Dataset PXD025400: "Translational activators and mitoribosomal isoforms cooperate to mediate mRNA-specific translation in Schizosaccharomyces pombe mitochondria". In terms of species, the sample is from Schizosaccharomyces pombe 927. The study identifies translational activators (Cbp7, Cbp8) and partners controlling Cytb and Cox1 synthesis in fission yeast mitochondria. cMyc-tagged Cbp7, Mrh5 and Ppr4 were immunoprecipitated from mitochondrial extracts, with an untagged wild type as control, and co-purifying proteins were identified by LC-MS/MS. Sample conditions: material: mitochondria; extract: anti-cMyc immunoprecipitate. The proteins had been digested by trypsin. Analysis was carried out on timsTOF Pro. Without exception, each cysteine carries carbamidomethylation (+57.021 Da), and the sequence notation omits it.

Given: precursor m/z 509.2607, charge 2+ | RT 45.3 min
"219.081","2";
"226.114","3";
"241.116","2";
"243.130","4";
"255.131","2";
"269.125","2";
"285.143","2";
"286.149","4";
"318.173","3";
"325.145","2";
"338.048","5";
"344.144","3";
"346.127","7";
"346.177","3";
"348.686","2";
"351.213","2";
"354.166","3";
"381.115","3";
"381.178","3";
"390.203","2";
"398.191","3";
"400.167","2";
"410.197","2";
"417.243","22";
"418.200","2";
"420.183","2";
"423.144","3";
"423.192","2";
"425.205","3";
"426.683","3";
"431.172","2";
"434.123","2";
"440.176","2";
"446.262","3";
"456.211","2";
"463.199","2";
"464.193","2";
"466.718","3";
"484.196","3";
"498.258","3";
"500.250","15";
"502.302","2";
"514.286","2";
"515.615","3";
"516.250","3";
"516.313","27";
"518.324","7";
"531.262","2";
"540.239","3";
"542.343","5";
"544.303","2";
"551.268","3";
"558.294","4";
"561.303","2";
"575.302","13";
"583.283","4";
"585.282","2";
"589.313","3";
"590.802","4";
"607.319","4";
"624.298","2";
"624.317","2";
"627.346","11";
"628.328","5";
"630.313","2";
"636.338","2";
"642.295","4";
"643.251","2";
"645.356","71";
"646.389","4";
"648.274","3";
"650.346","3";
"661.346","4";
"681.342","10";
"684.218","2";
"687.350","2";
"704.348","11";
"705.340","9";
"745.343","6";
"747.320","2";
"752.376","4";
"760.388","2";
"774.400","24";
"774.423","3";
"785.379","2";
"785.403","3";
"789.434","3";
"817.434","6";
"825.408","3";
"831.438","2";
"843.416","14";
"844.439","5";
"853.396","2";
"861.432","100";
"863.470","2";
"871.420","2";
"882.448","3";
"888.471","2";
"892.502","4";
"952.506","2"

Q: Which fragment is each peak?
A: y3 417.243, y4 516.313, y5 645.356, y6 774.400, y7 861.432, b8 843.416, y2-18 286.149, y5-18 627.346, y5-17 628.328, b8-18 825.408, internal SEE 346.127

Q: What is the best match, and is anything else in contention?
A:
1) GVSEEVLER (very strong)

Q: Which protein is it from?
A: Uncharacterized protein C3H7.08c (SPBC3H7.08c, O74383), residues 109 to 117.